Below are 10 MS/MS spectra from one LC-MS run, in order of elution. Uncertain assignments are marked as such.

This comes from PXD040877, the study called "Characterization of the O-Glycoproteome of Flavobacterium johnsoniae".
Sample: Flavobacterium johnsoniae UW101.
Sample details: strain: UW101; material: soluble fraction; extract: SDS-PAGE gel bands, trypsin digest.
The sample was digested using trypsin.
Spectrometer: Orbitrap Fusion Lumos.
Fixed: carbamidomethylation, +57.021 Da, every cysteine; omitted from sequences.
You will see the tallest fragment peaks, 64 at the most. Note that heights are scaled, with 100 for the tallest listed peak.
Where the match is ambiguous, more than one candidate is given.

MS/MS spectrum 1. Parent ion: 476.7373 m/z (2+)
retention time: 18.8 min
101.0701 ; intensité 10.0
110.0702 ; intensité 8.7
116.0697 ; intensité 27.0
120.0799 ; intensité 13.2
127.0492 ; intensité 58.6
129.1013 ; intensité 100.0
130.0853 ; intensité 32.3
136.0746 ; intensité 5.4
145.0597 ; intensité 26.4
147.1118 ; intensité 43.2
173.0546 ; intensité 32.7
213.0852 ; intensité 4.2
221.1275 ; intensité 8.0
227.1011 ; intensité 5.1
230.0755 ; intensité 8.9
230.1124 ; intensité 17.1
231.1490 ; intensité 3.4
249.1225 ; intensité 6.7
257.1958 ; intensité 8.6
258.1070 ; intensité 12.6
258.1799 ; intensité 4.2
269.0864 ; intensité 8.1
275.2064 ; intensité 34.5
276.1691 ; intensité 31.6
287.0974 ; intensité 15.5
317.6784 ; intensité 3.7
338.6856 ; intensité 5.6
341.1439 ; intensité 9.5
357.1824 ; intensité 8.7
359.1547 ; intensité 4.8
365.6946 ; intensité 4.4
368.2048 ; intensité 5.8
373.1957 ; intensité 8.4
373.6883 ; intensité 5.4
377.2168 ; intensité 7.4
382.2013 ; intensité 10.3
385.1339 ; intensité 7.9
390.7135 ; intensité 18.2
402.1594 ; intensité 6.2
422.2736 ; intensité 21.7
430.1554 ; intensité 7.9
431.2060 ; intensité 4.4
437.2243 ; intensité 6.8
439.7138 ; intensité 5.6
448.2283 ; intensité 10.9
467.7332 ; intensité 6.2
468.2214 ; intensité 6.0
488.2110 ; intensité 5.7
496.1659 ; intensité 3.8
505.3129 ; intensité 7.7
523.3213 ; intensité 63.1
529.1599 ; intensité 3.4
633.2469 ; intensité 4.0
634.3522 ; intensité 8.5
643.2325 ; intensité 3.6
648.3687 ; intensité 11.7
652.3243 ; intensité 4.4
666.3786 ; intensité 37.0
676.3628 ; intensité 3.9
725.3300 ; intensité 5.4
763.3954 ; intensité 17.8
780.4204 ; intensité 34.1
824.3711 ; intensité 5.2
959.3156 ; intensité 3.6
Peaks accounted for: 147.1118 -> y1 | 275.2064 -> y2 | 422.2736 -> y3 | 523.3213 -> y4 | 666.3786 -> y5 | 780.4204 -> y6 | 390.7135 -> y6(2+) | 448.2283 -> y7(2+) | 173.0546 -> b2 | 287.0974 -> b3 | 430.1554 -> b4 | 129.1013 -> y1-18 | 130.0853 -> y1-17 | 257.1958 -> y2-18 | 258.1799 -> y2-17 | 505.3129 -> y4-18 | 648.3687 -> y5-18 | 763.3954 -> y6-17 | 382.2013 -> y6-17(2+) | 439.7138 -> y7-17(2+) | 269.0864 -> b3-18 | 145.0597 -> a2 | 402.1594 -> a4 | 467.7332 -> precursor-18(2+) | 468.2214 -> precursor-17(2+) | 221.1275 -> TF-28 internal | 230.0755 -> DN internal | 230.1124 -> NE[Methyl]-28 internal | 249.1225 -> TF internal | 258.1070 -> NE[Methyl] internal | 276.1691 -> FK internal | 341.1439 -> NE[Methyl]T-18 internal | 359.1547 -> NE[Methyl]T internal | 377.2168 -> TFK internal | 120.0799 -> imm. F
Interpretation: GDNE[Methyl]TFKK
Estimated confidence: probable
Modifications: methylation on E4 | Calculated mass: 951.4662 Da | Precursor error: -6.4 ppm | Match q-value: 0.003

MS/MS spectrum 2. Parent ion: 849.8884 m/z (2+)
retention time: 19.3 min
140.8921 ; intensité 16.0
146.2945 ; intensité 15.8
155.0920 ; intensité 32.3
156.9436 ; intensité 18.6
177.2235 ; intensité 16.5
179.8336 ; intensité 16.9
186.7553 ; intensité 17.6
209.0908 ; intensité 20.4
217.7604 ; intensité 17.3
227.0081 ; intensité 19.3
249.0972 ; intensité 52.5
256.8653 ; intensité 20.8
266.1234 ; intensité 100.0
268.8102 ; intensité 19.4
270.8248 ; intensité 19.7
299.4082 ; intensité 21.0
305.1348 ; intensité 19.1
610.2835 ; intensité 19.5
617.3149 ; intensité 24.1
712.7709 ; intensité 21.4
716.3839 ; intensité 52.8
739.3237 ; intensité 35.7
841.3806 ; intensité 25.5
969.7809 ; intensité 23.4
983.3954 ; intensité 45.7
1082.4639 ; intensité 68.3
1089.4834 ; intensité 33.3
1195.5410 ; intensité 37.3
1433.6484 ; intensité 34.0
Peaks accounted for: 610.2835 -> y6 | 739.3237 -> y7 | 983.3954 -> y9 | 1082.4639 -> y10 | 1195.5410 -> y11 | 1433.6484 -> y13 | 266.1234 -> b2 | 617.3149 -> b5 | 716.3839 -> b6 | 1089.4834 -> b9 | 249.0972 -> b2-17 | 841.3806 -> precursor-17(2+)
Interpretation: HQTHIVEDEM[Dioxidation]TGAAK
Estimated confidence: unlikely

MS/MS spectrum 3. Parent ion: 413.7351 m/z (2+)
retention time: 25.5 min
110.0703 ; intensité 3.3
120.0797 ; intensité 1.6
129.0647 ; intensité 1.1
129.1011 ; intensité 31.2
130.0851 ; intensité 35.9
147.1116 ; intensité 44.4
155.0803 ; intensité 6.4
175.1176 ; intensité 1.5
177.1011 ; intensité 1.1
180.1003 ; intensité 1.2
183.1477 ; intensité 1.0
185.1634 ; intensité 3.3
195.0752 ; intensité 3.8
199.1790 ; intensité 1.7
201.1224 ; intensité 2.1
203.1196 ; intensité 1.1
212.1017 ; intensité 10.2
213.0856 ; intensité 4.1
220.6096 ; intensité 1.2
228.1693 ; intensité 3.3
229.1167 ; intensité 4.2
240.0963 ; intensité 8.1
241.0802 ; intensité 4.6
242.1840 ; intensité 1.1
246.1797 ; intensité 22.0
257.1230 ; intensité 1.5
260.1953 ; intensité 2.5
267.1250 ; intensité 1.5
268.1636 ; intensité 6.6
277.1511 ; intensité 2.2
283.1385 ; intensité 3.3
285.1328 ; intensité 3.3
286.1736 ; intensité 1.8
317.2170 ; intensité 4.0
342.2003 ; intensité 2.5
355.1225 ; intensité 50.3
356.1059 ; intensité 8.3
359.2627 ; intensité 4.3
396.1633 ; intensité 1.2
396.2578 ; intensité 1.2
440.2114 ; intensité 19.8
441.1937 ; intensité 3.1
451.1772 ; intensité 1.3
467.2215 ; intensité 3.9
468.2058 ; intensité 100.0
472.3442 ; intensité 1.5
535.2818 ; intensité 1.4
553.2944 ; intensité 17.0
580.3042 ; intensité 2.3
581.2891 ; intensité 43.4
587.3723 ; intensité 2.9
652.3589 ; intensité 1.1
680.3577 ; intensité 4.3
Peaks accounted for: 147.1116 -> y1 | 246.1797 -> y2 | 359.2627 -> y3 | 472.3442 -> y4 | 355.1225 -> b3 | 468.2058 -> b4 | 581.2891 -> b5 | 680.3577 -> b6 | 129.1011 -> y1-18 | 130.0851 -> y1-17 | 228.1693 -> y2-18 | 240.0963 -> b2-18 | 241.0802 -> b2-17 | 451.1772 -> b4-17 | 440.2114 -> a4 | 553.2944 -> a5 | 652.3589 -> a6
Interpretation: QED[Dehydrated]LIVK
Estimated confidence: possible
Lower-ranked matches: QE[Dehydrated]DLIVK [possible]

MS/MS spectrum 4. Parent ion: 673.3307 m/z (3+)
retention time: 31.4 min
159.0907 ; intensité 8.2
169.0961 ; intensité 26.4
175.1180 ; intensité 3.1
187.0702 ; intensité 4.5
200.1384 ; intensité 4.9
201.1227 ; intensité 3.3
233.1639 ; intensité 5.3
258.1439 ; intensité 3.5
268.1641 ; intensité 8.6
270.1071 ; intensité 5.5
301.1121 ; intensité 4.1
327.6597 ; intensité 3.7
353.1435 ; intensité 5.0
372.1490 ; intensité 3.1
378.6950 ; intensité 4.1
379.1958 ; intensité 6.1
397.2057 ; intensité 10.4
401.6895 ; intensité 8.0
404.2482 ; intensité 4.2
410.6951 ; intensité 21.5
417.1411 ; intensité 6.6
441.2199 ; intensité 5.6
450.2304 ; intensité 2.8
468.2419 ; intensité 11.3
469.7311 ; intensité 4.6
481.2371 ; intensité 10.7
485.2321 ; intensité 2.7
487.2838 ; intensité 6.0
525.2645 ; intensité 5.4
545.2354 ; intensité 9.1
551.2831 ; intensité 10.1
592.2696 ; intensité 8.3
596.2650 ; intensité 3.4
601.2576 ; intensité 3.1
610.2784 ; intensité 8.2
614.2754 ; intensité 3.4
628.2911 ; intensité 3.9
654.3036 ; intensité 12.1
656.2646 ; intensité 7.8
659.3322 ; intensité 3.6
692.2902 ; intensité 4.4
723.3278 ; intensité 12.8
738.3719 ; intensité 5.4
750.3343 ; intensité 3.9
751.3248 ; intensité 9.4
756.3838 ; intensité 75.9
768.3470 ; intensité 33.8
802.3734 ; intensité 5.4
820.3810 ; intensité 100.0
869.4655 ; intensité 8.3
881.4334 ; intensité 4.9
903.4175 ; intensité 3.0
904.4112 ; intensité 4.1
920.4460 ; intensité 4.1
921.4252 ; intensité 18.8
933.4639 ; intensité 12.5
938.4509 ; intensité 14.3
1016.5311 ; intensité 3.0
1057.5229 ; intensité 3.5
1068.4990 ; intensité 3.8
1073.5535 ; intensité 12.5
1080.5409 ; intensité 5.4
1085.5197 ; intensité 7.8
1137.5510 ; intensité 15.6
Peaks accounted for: 404.2482 -> y3 | 551.2831 -> y4 | 723.3278 -> y6 | 820.3810 -> y7 | 410.6951 -> y7(2+) | 933.4639 -> y8 | 1080.5409 -> y9 | 1137.5510 -> y10 | 169.0961 -> b2 | 268.1641 -> b3 | 397.2057 -> b4 | 468.2419 -> b5 | 525.2645 -> b6 | 654.3036 -> b7 | 768.3470 -> b8 | 881.4334 -> b9 | 938.4509 -> b10 | 1085.5197 -> b11 | 258.1439 -> y2-18 | 487.2838 -> y4-64 | 659.3322 -> y6-64 | 756.3838 -> y7-64 | 802.3734 -> y7-18 | 378.6950 -> y7-64(2+) | 401.6895 -> y7-18(2+) | 869.4655 -> y8-64 | 1016.5311 -> y9-64 | 1073.5535 -> y10-64 | 379.1958 -> b4-18 | 450.2304 -> b5-18 | 750.3343 -> b8-18 | 751.3248 -> b8-17 | 920.4460 -> b10-18 | 921.4252 -> b10-17 | 1068.4990 -> b11-17 | 1057.5229 -> a11 | 187.0702 -> GE internal | 270.1071 -> PGD internal | 301.1121 -> GEN internal | 372.1490 -> AGEN internal | 417.1411 -> PGDM[Oxidation] internal | 545.2354 -> PGDM[Oxidation]K internal
Interpretation: PAVEAGENLGFLPGDM[Oxidation]KEK
Estimated confidence: confident
Modifications: oxidation on M16 | Calculated mass: 2016.9826 Da | Precursor error: -6.1 ppm | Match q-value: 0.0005

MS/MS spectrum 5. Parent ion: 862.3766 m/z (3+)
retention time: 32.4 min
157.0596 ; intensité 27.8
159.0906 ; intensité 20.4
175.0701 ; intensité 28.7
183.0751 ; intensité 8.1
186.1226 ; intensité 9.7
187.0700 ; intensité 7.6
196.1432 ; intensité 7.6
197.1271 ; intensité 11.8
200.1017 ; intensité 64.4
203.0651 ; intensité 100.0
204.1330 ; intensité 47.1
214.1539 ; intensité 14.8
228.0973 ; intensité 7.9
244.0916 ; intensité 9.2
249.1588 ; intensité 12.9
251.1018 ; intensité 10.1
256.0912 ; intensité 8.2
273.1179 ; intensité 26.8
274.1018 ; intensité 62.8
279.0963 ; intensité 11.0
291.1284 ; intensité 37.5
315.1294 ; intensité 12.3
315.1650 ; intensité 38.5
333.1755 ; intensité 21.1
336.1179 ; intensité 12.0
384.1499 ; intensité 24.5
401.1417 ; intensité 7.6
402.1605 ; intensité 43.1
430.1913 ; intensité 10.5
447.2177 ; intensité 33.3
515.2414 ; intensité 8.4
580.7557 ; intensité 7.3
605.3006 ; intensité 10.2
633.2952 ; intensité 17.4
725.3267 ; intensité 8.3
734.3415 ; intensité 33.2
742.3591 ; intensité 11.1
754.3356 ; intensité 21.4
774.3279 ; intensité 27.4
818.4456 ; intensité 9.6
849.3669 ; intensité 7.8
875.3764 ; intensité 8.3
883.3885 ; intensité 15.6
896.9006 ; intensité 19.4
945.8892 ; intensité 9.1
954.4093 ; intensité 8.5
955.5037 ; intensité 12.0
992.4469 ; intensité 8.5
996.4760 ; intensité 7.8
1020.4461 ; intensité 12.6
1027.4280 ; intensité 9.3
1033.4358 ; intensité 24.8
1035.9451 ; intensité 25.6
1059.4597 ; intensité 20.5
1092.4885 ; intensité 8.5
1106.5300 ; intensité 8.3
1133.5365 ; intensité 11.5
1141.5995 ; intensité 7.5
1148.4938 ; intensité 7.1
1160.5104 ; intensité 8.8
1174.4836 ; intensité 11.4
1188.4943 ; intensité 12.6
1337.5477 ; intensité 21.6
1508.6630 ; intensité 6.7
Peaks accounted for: 204.1330 -> y2 | 333.1755 -> y3 | 447.2177 -> y4 | 633.2952 -> y5 | 734.3415 -> y6 | 849.3669 -> y7 | 1188.4943 -> y9 | 754.3356 -> y11(2+) | 896.9006 -> y14(2+) | 954.4093 -> y15(2+) | 1035.9451 -> y16(2+) | 1092.4885 -> y17(2+) | 203.0651 -> b2 | 274.1018 -> b3 | 402.1605 -> b4 | 515.2414 -> b5 | 186.1226 -> y2-18 | 315.1650 -> y3-18 | 430.1913 -> y4-17 | 1033.4358 -> y8-18 | 1027.4280 -> y16-17(2+) | 256.0912 -> b3-18 | 384.1499 -> b4-18 | 175.0701 -> a2 | 187.0700 -> DA internal | 200.1017 -> AQ internal | 244.0916 -> NE internal | 251.1018 -> YD-28 internal | 279.0963 -> YD internal | 315.1294 -> DAQ internal | 336.1179 -> YDG internal | 159.0906 -> imm. W
Interpretation: SDAQIYDGLDYRHW[Oxidation]DTWNEGK
Estimated confidence: likely
Lower-ranked matches: SDAQIYDGLDYRH[Oxidation]WDTWNEGK [unlikely]

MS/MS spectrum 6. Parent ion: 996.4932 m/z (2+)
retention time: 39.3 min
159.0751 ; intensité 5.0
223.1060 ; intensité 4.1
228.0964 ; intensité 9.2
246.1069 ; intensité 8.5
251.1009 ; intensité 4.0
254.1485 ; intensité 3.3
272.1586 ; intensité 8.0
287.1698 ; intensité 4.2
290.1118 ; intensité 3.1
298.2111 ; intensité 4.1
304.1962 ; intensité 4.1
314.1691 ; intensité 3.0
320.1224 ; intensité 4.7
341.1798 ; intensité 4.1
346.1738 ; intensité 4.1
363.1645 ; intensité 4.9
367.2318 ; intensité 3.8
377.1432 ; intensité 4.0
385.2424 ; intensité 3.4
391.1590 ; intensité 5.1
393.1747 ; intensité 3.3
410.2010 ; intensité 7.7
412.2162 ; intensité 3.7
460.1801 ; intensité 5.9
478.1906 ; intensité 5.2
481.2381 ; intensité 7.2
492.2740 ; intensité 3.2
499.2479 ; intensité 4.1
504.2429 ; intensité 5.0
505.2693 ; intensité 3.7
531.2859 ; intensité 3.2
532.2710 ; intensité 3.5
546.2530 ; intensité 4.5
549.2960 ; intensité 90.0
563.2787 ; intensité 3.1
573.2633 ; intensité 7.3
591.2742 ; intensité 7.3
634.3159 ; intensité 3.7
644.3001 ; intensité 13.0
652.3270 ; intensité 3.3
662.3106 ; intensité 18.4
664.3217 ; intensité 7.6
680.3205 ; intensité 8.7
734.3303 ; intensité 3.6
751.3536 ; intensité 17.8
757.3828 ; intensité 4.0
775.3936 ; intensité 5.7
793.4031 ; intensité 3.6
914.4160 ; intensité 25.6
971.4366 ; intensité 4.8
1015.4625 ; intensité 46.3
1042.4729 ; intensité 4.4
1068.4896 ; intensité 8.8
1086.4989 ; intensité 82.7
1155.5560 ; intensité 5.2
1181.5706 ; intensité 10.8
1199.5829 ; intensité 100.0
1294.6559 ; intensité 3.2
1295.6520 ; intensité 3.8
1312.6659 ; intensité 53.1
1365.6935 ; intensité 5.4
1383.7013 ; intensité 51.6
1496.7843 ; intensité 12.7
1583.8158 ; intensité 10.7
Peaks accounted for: 304.1962 -> y2 | 492.2740 -> y4 | 549.2960 -> y5 | 664.3217 -> y6 | 751.3536 -> y7 | 914.4160 -> y8 | 1015.4625 -> y9 | 1086.4989 -> y10 | 1199.5829 -> y11 | 1312.6659 -> y12 | 1383.7013 -> y13 | 1496.7843 -> y14 | 1583.8158 -> y15 | 159.0751 -> b2 | 246.1069 -> b3 | 680.3205 -> b7 | 793.4031 -> b8 | 287.1698 -> y2-17 | 531.2859 -> y5-18 | 532.2710 -> y5-17 | 734.3303 -> y7-17 | 1068.4896 -> y10-18 | 1181.5706 -> y11-18 | 1294.6559 -> y12-18 | 1365.6935 -> y13-18 | 228.0964 -> b3-18 | 391.1590 -> b4-18 | 478.1906 -> b5-18 | 591.2742 -> b6-18 | 662.3106 -> b7-18 | 775.3936 -> b8-18 | 652.3270 -> a7 | 223.1060 -> SY-28 internal | 251.1009 -> SY internal | 254.1485 -> SLA-18 internal | 272.1586 -> SLA internal | 298.2111 -> LAI internal | 385.2424 -> SLAI internal | 1295.6520 -> y12-18 M+1
Interpretation: TGSYSLAILATYSDGSTTR[Dimethyl]
Estimated confidence: probable
Modifications: dimethylation on R19 | Calculated mass: 1990.9848 Da | Precursor error: -6.5 ppm | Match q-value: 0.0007

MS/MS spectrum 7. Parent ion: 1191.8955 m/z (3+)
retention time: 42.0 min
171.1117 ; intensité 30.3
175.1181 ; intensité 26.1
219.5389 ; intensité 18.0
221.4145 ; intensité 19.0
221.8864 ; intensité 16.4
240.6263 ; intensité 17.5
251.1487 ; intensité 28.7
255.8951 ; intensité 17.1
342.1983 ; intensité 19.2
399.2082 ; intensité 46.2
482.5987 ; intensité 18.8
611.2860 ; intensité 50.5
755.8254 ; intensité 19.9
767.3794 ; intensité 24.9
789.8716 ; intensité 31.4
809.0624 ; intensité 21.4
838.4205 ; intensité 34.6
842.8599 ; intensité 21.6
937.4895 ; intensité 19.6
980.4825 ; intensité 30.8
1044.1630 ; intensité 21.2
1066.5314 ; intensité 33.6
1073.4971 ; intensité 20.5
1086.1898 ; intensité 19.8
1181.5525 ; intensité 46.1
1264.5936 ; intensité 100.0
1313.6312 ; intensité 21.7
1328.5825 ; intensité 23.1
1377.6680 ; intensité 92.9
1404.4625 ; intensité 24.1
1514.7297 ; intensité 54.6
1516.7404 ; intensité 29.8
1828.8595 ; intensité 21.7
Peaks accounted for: 175.1181 -> y1 | 767.3794 -> y6 | 838.4205 -> y7 | 937.4895 -> y8 | 1066.5314 -> y9 | 1181.5525 -> y10 | 1328.5825 -> y11 | 789.8716 -> y13(2+) | 171.1117 -> b2 | 1264.5936 -> y11-64 | 1377.6680 -> y12-64 | 1514.7297 -> y13-64
Interpretation: AVFPSTTNHYDTLFGGTALHLM[Oxidation]DEVAFICATR isolated at M+2
Estimated confidence: possible
Lower-ranked matches: AVFPSTTN[Deamidated]HYDTLFGGTALHLM[Oxidation]DEVAFICATR isolated at M+1 [unlikely]

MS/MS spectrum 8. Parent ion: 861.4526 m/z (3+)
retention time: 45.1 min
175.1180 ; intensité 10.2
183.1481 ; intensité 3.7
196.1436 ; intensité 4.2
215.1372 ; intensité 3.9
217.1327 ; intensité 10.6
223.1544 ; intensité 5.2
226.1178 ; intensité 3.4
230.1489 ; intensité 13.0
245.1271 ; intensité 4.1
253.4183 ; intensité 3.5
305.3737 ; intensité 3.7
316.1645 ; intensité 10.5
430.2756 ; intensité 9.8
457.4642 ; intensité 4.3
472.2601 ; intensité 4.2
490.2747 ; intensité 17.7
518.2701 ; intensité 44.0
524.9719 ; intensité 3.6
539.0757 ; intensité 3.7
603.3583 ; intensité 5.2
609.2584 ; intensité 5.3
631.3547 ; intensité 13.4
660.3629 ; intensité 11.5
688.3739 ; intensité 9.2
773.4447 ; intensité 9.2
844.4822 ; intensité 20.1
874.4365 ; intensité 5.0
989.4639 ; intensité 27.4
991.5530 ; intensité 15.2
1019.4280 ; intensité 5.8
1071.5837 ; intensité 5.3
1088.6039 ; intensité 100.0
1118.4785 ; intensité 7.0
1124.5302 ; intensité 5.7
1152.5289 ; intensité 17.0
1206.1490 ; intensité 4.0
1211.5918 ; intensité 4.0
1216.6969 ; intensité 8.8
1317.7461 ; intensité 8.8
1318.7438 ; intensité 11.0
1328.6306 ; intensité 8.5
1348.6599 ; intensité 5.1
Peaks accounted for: 175.1180 -> y1 | 430.2756 -> y4 | 660.3629 -> y6 | 773.4447 -> y7 | 844.4822 -> y8 | 991.5530 -> y9 | 1088.6039 -> y10 | 1216.6969 -> y11 | 1317.7461 -> y12 | 518.2701 -> b5 | 631.3547 -> b6 | 688.3739 -> b7 | 874.4365 -> b9 | 989.4639 -> b10 | 1152.5289 -> b11 | 1071.5837 -> y10-17 | 490.2747 -> a5 | 603.3583 -> a6 | 1124.5302 -> a11 | 215.1372 -> LT internal | 217.1327 -> PF-28 internal | 230.1489 -> TK internal | 245.1271 -> PF internal | 316.1645 -> PFA internal | 1318.7438 -> y12 M+1
Interpretation: IN[Ammonia-loss]GLHLGADDYLTKPFALTELAAR
Estimated confidence: likely

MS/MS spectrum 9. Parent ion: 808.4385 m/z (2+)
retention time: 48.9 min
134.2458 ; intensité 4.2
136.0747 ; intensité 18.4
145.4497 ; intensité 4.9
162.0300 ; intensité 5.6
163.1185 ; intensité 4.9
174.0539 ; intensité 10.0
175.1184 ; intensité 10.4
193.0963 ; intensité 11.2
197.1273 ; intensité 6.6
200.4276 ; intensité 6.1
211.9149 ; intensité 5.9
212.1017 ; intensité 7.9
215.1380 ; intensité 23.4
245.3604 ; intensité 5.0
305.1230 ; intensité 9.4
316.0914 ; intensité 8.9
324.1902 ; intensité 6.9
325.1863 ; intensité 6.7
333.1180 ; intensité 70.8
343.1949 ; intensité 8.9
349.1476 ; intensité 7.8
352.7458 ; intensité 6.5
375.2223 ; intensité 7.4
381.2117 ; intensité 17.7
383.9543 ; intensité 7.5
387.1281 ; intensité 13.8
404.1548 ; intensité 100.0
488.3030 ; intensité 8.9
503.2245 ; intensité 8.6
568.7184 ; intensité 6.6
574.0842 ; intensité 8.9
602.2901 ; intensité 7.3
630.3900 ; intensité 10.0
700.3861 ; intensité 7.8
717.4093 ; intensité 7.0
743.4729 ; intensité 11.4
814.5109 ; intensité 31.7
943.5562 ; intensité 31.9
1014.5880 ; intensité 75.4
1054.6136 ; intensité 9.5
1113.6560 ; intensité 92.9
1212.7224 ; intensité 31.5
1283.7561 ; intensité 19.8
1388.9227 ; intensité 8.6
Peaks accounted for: 175.1184 -> y1 | 630.3900 -> y5 | 743.4729 -> y6 | 814.5109 -> y7 | 943.5562 -> y8 | 1014.5880 -> y9 | 1113.6560 -> y10 | 1212.7224 -> y11 | 1283.7561 -> y12 | 333.1180 -> b2 | 404.1548 -> b3 | 503.2245 -> b4 | 602.2901 -> b5 | 316.0914 -> b2-17 | 387.1281 -> b3-17 | 305.1230 -> a2 | 197.1273 -> TI-18 internal | 215.1380 -> TI internal | 325.1863 -> IQT-18 internal | 343.1949 -> IQT internal
Interpretation: NW[Dioxidation]AVVAEAIQTILR
Estimated confidence: probable
Modifications: dioxidation on W2 | Calculated mass: 1614.8730 Da | Precursor error: -6.5 ppm | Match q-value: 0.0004

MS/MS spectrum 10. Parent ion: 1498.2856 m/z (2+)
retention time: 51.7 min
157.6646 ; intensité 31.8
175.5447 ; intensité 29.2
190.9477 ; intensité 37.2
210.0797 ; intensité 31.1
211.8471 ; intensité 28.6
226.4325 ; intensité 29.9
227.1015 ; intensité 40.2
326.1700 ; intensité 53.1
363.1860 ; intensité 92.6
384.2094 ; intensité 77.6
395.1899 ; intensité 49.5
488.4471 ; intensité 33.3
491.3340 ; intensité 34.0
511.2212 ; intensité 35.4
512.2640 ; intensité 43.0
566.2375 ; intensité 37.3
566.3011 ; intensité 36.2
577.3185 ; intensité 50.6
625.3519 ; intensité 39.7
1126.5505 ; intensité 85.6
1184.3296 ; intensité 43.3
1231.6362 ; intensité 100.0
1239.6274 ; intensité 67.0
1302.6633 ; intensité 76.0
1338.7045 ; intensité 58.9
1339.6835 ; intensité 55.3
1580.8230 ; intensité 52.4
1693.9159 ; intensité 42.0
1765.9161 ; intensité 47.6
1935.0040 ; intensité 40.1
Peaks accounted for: 363.1860 -> y3 | 577.3185 -> y5 | 1231.6362 -> y11 | 1302.6633 -> y12 | 384.2094 -> b3 | 625.3519 -> b6 | 1126.5505 -> b10 | 1239.6274 -> b11 | 1338.7045 -> b12 | 1580.8230 -> b14 | 1693.9159 -> b15 | 227.1015 -> PE internal | 326.1700 -> PEV internal
Interpretation: [Acetyl]-LDLALGYSHNIVLEIAPEVSLETISEK
Estimated confidence: unlikely